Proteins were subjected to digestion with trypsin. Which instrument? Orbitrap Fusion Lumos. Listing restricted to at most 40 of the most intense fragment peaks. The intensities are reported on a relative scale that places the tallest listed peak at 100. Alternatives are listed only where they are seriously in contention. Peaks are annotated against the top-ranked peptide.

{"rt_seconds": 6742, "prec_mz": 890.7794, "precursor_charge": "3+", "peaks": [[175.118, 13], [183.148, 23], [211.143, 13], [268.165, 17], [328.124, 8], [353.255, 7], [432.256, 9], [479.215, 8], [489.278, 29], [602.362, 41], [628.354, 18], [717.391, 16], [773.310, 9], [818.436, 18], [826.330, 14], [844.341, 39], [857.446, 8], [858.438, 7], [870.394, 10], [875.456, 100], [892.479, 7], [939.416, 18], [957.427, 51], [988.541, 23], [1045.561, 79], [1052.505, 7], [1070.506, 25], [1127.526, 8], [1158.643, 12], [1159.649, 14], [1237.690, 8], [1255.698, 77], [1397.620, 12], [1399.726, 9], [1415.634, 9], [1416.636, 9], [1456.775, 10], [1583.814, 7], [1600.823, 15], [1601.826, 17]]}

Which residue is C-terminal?
R = arginine.

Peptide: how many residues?
It contains 31 residues.

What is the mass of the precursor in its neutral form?
2669.316 Da, i.e. (m/z − 1.00728) × 3.

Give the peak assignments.
175.118 y1 | 432.256 y4 | 489.278 y5 | 602.362 y6 | 717.391 y7 | 818.436 y8 | 875.456 y9 | 988.541 y10 | 1045.561 y11 | 1158.643 y12 | 1255.698 y13 | 628.354 y13²⁺ | 1456.775 y16 | 1600.823 y18 | 773.310 b10 | 844.341 b11 | 957.427 b12 | 1070.506 b13 | 1127.526 b14 | 1415.634 b18 | 858.438 y9-NH3 | 1237.690 y13-H2O | 1583.814 y18-NH3 | 826.330 b11-H2O | 939.416 b12-H2O | 1052.505 b13-H2O | 1397.620 b18-H2O | 183.148 int PL-CO | 211.143 int PL | 268.165 int PLG | 1159.649 y12 iso1 | 1416.636 b18 iso1 | 1601.826 y18 iso1

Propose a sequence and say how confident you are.
SPGGSSGGEGALIGSGGSPLGLGTDIGGSIR
Match confidence: 0.99
Alternatives: -

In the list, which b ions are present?
b10, b11, b12, b13, b14 and b18.

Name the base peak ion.
The peak at m/z 875.456 is y9: the last 9 residues (GTDIGGSIR), charge 1+.

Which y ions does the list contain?
y1, y4, y5, y6, y7, y8, y9, y10, y11, y12, y13, y16 and y18.

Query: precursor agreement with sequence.
The m/z should be 890.7825 in theory, so the error is -3.5 ppm.